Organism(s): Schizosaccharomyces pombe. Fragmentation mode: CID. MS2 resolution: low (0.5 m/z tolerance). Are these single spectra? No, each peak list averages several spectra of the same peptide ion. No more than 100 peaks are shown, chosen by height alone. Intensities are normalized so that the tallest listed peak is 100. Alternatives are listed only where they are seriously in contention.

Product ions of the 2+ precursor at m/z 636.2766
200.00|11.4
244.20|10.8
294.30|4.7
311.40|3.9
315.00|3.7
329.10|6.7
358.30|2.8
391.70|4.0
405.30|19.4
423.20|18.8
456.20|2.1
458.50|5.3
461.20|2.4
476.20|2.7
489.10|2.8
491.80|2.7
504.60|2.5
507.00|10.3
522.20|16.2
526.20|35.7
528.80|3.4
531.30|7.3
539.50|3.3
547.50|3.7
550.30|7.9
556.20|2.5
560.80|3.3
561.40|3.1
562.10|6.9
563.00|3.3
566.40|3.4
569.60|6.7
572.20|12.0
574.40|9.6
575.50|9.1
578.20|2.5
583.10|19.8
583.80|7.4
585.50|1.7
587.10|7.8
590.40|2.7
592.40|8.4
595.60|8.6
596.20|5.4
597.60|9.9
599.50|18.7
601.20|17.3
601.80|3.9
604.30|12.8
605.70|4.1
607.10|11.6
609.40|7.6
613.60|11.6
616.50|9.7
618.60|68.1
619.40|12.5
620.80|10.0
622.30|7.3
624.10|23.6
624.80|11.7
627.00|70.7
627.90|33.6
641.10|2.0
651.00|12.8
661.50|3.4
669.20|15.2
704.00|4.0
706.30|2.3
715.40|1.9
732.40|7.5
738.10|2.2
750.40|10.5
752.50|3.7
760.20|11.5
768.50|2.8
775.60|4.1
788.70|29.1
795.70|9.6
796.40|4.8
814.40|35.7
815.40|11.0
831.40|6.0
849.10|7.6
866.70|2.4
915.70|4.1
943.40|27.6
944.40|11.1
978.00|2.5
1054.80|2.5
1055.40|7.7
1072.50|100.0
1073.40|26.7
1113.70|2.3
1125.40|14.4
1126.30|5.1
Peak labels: y3 at 423.20 | y4 at 522.20 | y6 at 814.40 | y7 at 943.40 | y8 at 1072.50 | b2 at 200.00 | b3 at 329.10 | b6 at 750.40 | b9 at 1125.40 | y6-H2O at 796.40 | y8-NH3 at 1055.40 | b5-NH3 at 604.30 | b7-H2O at 831.40 | precursor-H2O^2 at 627.00 | y6 iso1 at 815.40 | y7 iso1 at 944.40 | y8 iso1 at 1073.40 | b9 iso1 at 1126.30
Peptide call: AQEEYEVEM(ox)K, probability 0.99
Modifications: oxidation on M9 | Monoisotopic mass: 1270.5387 Da | Backbone bonds with an ion: 6 of 9 | Species: Schizosaccharomyces pombe